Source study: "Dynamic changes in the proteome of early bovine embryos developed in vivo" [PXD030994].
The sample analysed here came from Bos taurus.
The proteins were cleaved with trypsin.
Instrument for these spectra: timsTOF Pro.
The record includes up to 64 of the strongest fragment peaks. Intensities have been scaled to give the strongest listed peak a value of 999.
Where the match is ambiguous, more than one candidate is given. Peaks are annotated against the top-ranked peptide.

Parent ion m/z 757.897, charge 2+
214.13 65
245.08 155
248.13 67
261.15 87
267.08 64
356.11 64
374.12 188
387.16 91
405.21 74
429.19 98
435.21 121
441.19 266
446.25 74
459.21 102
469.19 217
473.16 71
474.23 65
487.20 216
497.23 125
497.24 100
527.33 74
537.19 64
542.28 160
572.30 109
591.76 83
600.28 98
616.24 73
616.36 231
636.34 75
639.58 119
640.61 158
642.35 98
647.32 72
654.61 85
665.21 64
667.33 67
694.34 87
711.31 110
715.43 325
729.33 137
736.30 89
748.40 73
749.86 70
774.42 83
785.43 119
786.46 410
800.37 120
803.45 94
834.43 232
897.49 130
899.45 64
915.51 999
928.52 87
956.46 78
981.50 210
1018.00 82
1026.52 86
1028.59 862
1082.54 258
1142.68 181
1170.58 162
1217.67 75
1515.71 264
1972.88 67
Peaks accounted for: y2 +NK = 261.15; y5 +EII = 616.36; y6 +V = 715.43; y7 +A = 786.46; y8 +E = 915.51; y9 +L = 1028.59; b2 +ED = 245.08; b3 +E = 374.12; b4 +I = 487.20; b5 +L = 600.28; b6 +E = 729.33; b7 +A = 800.37; y8-H2O = 897.49; b3-H2O = 356.11; b4-H2O = 469.19; b6-H2O = 711.31
Suggested sequence: EDEILEAVEIINK (almost certain)
PTMs: none; Molecular formula: C66H111N15O25; Calculated monoisotopic mass: 1513.7876 Da; Bond coverage: 8 of 12; Source protein: Ornithine aminotransferase, mitochondrial (OAT, Q3ZCF5); Precursor neutral mass: 1513.779 Da; Order taken from the database: E1-D2, E9-I11, N12-K13